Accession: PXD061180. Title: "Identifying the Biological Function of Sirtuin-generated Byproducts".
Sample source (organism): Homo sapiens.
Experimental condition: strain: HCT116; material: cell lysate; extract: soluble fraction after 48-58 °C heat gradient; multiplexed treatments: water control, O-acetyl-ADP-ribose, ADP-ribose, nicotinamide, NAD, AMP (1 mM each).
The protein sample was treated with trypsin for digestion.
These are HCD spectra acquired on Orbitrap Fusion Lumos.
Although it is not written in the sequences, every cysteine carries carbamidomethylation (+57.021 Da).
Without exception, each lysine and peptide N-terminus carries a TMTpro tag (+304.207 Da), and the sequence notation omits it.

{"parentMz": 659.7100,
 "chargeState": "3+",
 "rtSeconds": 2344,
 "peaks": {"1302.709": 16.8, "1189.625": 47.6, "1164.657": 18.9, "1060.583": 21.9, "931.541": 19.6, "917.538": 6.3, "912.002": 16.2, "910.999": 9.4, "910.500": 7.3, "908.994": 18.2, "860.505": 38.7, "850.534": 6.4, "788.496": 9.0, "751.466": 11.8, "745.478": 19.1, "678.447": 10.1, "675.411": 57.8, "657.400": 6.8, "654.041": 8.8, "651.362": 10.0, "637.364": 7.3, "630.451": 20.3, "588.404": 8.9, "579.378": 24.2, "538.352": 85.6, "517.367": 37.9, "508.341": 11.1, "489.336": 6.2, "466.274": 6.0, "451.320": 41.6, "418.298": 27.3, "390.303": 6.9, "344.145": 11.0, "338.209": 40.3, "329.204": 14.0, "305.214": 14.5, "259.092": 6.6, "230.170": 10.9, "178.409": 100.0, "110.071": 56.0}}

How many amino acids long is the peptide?
Peptide length = 12 residues.

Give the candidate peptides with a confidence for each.
* LVLDDAEEIHSK (confidence 99%)

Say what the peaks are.
538.35 y2 | 675.41 y3 | 110.07 Imm-H | 1189.63 b8 | 451.32 y1 | 338.21 y3++ | 860.51 b5 | 517.37 b2 | 418.30 b1 | 1060.58 b7 | 630.45 b3 | 931.54 b6 | 745.48 b4 | 1302.71 b9 | 305.21 cleaved tag | 329.20 y3-H2O++ | 344.15 int LDD | 788.50 y4 | 390.30 a1 | 657.40 y3-H2O | 259.09 int EE | 917.54 y5

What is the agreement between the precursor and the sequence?
The theoretical m/z is 659.7098, which gives an error of +0.3 ppm.

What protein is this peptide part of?
Small nuclear ribonucleoprotein E (SNRPE, P62304), residues 56 to 67.

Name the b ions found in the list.
b1, b2, b3, b4, b5, b6, b7, b8 and b9.